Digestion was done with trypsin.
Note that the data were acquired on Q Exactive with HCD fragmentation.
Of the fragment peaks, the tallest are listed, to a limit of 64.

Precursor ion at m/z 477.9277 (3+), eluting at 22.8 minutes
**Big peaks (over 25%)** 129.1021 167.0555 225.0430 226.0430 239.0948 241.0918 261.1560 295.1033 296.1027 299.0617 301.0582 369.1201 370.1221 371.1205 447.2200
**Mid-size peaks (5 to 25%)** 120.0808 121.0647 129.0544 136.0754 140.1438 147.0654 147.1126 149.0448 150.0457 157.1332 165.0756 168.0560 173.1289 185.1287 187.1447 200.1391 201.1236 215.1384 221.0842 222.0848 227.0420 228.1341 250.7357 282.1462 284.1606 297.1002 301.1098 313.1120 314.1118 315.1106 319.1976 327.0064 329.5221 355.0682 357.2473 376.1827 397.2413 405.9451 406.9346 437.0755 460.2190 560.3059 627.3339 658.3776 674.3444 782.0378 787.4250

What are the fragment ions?
mz,ion
147.1126,y1 +K
261.1560,y2 +N
376.1827,y3 +D
447.2200,y4 +A
560.3059,y5 +L
674.3444,y6 +N
787.4250,y7 +I
215.1384,b2 +LT
129.1021,y1-H2O
284.1606,b3-H2O
397.2413,b4-H2O
627.3339,b6-H2O
187.1447,a2

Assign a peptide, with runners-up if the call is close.
  LTSLETINLADNK (confident, 99%)

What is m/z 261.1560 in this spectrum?
m/z 261.1560, ion y2, the last 2 residues (NK), charge 1+.

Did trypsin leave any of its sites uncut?
There are none.

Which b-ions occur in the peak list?
b2.

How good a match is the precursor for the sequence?
Computed m/z 477.9278, giving -0.3 ppm error.